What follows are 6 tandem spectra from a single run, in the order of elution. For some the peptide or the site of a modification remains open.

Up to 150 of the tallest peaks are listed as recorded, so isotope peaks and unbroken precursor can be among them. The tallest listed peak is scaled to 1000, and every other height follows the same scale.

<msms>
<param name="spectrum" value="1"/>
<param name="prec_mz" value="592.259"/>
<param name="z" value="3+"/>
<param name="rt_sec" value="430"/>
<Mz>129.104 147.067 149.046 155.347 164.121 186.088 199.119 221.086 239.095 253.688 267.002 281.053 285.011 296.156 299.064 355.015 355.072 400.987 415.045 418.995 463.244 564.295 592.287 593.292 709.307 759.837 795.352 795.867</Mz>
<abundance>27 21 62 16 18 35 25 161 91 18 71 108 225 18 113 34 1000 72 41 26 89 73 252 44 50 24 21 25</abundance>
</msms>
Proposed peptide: ANATFSSEQGNPKEEK with a calcium ion in place of two protons (+37.947 Da) (unlocalised) (0.40)
Neutral mass: 1773.755 Da
Fragment annotation: {"709.31": "y12++", "186.09": "b2+", "129.10": "y1-H2O+", "759.84": "y13++", "795.35": "y14++"}

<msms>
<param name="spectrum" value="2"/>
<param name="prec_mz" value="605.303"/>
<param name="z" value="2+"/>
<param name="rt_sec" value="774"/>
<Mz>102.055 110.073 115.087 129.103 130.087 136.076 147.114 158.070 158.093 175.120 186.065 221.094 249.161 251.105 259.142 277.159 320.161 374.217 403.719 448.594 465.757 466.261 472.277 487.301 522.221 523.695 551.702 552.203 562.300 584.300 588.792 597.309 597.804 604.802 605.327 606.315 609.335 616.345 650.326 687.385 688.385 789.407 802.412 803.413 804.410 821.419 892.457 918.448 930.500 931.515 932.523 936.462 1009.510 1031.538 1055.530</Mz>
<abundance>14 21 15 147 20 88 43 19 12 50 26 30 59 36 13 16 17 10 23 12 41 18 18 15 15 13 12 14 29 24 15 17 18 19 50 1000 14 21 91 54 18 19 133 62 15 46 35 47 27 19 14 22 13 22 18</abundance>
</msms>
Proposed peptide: DYKDAEIAQR picked at isotope +1 (0.99)
Modified residues: none
Backbone bonds with an ion: 7 of 9
Neutral mass: 1208.591 Da (M+1 peak)
Fragment annotation: {"802.41": "y7+", "136.08": "Imm-Y", "803.41": "y7+ 13C", "687.39": "y6+", "175.12": "y1+", "465.76": "y8++", "251.11": "a2+", "930.50": "y8+", "616.35": "y5+", "604.80": "parent++", "466.26": "y8++ 13C", "688.39": "y6+ 13C", "804.41": "y7+ 13C2", "522.22": "b4+", "487.30": "y4+", "102.06": "Imm-E", "158.09": "y1-NH3+", "374.22": "y3+"}

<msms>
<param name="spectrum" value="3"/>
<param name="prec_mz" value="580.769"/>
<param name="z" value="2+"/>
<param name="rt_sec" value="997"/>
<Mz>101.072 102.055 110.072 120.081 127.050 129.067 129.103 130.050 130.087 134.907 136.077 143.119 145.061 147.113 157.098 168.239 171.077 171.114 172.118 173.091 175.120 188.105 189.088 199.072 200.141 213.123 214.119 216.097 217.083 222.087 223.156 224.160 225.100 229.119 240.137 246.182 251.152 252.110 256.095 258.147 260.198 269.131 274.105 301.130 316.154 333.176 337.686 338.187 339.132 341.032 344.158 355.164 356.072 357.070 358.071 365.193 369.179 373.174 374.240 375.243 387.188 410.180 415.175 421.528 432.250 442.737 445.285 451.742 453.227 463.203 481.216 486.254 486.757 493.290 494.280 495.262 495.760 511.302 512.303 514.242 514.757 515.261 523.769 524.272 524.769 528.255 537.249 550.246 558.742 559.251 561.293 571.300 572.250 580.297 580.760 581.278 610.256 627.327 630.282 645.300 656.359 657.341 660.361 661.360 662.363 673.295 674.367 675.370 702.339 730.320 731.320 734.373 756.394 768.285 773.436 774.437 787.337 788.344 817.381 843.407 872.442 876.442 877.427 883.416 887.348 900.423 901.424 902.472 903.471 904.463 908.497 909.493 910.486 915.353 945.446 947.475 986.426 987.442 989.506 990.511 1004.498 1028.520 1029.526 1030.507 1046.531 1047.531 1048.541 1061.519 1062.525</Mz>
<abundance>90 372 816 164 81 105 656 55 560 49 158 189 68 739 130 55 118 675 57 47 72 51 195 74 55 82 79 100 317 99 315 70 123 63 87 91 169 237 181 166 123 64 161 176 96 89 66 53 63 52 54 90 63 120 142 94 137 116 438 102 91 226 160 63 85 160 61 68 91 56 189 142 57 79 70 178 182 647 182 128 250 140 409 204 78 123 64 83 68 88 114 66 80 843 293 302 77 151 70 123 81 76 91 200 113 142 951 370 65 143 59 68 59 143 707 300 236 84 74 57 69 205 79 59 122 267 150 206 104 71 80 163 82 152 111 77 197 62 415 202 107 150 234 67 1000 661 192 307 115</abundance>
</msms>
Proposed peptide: TNQDTEGFVK, carrying a sodium ion in place of a proton (+21.982 Da) at an undetermined site (0.35)
Neutral mass: 1159.523 Da
Fragment annotation: {"147.11": "y1+", "129.10": "y1-H2O+", "130.09": "y1-NH3+", "120.08": "Imm-F", "915.35": "b8+", "768.29": "b7+", "945.45": "y8+", "375.24": "y3-H2O+", "216.10": "b2+", "246.18": "y2+", "101.07": "Imm-Q", "572.25": "parent-NH3++", "199.07": "b2-NH3+", "817.38": "y7+", "702.34": "y6+", "344.16": "b3+", "188.11": "a2+"}

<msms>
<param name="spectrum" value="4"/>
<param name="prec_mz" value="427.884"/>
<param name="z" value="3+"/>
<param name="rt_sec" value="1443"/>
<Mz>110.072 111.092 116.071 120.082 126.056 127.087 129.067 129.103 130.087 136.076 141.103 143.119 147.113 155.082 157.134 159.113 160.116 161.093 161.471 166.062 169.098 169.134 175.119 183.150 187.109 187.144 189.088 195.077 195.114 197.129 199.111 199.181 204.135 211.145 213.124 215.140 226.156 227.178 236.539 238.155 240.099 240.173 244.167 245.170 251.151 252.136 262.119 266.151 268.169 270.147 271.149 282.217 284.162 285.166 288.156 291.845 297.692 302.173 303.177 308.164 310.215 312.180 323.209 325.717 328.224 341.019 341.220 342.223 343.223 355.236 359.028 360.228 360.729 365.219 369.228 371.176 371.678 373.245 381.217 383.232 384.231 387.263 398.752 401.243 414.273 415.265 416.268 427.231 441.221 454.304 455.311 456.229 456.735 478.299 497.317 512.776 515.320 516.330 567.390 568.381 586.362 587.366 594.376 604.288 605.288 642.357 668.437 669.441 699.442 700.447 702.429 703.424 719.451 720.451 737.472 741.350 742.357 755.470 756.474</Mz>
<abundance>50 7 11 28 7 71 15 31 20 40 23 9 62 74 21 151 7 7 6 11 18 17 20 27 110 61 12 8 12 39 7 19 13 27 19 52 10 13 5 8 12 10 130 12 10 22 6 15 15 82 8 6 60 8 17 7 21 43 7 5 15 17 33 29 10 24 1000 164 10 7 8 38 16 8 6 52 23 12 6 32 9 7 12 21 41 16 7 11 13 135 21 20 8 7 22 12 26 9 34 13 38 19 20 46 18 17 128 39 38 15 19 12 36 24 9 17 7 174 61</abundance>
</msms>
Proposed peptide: EQLGIHYEHR (0.90)
Modified residues: none
Backbone bonds with an ion: 7 of 9
Neutral mass: 1280.630 Da
Termini: one end was not made by the enzyme
Fragment annotation: {"371.18": "y5++", "110.07": "Imm-H", "604.29": "y4+", "136.08": "Imm-Y", "371.68": "y5++ 13C", "175.12": "y1+", "456.23": "y7++", "605.29": "y4+ 13C", "741.35": "y5+", "312.18": "y2+", "441.22": "y3+", "512.78": "y8++", "240.10": "b2-H2O+", "456.74": "y7++ 13C", "742.36": "y5+ 13C"}

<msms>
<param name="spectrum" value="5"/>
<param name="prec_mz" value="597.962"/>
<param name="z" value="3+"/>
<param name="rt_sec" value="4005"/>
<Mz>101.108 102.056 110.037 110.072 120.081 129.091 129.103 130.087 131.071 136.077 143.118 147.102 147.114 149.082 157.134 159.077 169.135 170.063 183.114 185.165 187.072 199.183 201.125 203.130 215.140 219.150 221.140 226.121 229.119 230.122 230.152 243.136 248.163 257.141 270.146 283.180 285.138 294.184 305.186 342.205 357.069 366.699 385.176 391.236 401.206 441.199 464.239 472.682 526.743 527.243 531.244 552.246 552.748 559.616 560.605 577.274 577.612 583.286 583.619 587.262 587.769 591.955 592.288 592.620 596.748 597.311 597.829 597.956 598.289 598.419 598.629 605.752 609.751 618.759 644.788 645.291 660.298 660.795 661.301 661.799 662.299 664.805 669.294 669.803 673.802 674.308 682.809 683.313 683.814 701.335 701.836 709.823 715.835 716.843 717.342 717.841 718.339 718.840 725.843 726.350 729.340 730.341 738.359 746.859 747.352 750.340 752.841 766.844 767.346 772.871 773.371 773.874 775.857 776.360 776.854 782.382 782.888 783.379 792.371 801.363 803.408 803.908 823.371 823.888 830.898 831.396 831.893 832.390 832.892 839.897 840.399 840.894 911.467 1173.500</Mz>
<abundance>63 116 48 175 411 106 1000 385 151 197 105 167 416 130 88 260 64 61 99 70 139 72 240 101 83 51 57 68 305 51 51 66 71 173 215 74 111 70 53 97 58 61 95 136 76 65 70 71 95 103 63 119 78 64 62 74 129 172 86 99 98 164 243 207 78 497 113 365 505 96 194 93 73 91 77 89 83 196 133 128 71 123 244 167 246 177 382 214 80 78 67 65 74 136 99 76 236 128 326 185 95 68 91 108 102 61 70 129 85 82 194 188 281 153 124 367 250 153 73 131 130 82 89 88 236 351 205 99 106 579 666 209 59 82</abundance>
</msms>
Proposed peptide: IDLLFEENNFKPFK plus a calcium ion in place of two protons (+37.947 Da), site not determined (0.90)
Neutral mass: 1790.864 Da
Fragment annotation: {"129.10": "y1-H2O+", "840.40": "y13++ 13C", "839.90": "y13++", "147.11": "y1+", "120.08": "Imm-F", "130.09": "y1-NH3+", "782.38": "y12++", "831.40": "y13-NH3++", "725.84": "y11++", "229.12": "b2+", "782.89": "y12++ 13C", "669.29": "y10++", "592.29": "parent-NH3+++", "201.13": "a2+", "830.90": "y13-H2O++", "840.89": "y13++ 13C2", "592.62": "parent-NH3+++ 13C", "831.89": "y13-NH3++ 13C", "660.80": "y10-NH3++", "773.37": "y12-H2O++", "773.87": "y12-H2O++ 13C", "726.35": "y11++ 13C", "591.96": "parent-H2O+++", "391.24": "y3+", "716.84": "y11-H2O++", "661.30": "y10-NH3++ 13C", "661.80": "y10-NH3++ 13C2", "102.06": "Imm-E", "832.89": "y13-NH3++ 13C3", "587.26": "y9-NH3++", "832.39": "y13-NH3++ 13C2", "717.34": "y11-H2O++ 13C", "587.77": "y9-NH3++ 13C", "342.21": "b3+", "823.37": "b13++", "660.30": "y10-H2O++", "1173.50": "y9-NH3+", "701.34": "b11++", "717.84": "y11-H2O++ 13C2", "662.30": "y10-NH3++ 13C3", "294.18": "y2+", "701.84": "b11++ 13C", "531.24": "y8++", "101.11": "Imm-K", "230.12": "b2+ 13C"}

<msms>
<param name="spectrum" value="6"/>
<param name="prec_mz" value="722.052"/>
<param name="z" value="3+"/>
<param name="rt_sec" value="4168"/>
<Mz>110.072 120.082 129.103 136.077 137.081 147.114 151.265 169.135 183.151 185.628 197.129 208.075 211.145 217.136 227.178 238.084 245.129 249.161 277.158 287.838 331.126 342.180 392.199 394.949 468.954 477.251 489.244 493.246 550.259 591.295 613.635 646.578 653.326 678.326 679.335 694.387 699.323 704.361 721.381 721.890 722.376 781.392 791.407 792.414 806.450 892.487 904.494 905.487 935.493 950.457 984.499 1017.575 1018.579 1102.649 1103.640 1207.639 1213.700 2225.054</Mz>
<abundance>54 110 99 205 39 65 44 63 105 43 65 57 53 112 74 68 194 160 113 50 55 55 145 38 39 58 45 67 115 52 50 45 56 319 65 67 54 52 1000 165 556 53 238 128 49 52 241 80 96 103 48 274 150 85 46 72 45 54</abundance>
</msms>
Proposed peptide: YLETISENPVILLQNSSSR picked at isotope +1 (0.90)
Modified residues: none
Backbone bonds with an ion: 7 of 18
Neutral mass: 2163.134 Da (M+1 peak)
Fragment annotation: {"678.33": "y6+", "1017.58": "y9+", "904.49": "y8+", "791.41": "y7+", "136.08": "Imm-Y", "245.13": "y2-NH3+", "249.16": "a2+", "1018.58": "y9+ 13C", "792.41": "y7+ 13C", "550.26": "y5+", "277.16": "b2+", "950.46": "b8+", "935.49": "y17-NH3++", "227.18": "internal IL", "679.34": "y6+ 13C", "197.13": "internal PV", "169.14": "internal PV-CO", "331.13": "internal SEN", "489.24": "b4-H2O+", "1213.70": "y11+", "137.08": "Imm-Y 13C"}

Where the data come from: Species of origin: Saccharomyces cerevisiae. Recorded for this sample: material: mitochondria; genotype: fmp40 deletion; method: Orbitrap Exploris 480, DDA positive mode. The digestion used trypsin. Fragmentation: HCD.